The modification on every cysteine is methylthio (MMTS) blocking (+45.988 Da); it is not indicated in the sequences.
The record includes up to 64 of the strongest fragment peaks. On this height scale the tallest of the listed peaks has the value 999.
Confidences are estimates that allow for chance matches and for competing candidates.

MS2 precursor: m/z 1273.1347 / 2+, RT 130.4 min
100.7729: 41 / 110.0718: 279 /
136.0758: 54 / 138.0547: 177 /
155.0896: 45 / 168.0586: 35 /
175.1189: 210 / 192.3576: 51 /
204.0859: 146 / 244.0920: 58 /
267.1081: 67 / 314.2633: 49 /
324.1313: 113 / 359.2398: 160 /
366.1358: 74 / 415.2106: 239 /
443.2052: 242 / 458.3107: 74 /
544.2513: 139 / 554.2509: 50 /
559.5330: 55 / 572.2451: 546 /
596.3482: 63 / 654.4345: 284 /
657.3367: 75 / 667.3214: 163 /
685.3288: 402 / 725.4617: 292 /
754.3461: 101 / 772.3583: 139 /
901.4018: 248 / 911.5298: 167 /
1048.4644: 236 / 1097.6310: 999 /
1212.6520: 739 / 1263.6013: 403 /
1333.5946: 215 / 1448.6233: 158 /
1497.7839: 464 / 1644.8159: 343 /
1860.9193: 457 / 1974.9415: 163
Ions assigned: [(175.1189, "y_1"), (359.2398, "y_3"), (458.3107, "y_4"), (654.4345, "y_6"), (725.4617, "y_7"), (911.5298, "y_9"), (1097.6310, "y_11"), (1212.6520, "y_12"), (1497.7839, "y_15"), (1860.9193, "y_18"), (443.2052, "b_4"), (572.2451, "b_5"), (685.3288, "b_6"), (772.3583, "b_7"), (901.4018, "b_8"), (1048.4644, "b_9"), (1333.5946, "b_12"), (1448.6233, "b_13"), (667.3214, "b_6-H2O"), (754.3461, "b_7-H2O"), (415.2106, "a_4"), (544.2513, "a_5"), (657.3367, "a_6"), (267.1081, "internal HE"), (324.1313, "internal GHE"), (110.0718, "imm. H")]
Plausible peptides:
- TFGHELSEFGLDN(+0.98)SVGEAPVVAIR (confidence 0.99)
Chemical formula: C113H173N29O38
Monoisotopic mass: 2544.2496 Da
Precursor mass error: +2.0 ppm
Explained intensity: 80%
Bond coverage: 14 of 23
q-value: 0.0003
Source protein: Protein disulfide-isomerase A3 (PDIA3, Q8JG64)
Protein positions: 304-327
Measured neutral mass: 2544.255 Da
Order not shown by the fragments: T1-H4, G10-D12, S14-V15, G16-E17, P19-V20, A22-I23

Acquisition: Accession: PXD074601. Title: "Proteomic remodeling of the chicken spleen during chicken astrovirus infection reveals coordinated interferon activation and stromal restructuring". The sample was obtained from Gallus gallus. Experimental condition: strain: specific-pathogen-free White Leghorn; material: spleen; time: 4 days post-infection. The proteins had been digested by trypsin. Measured on Q Exactive.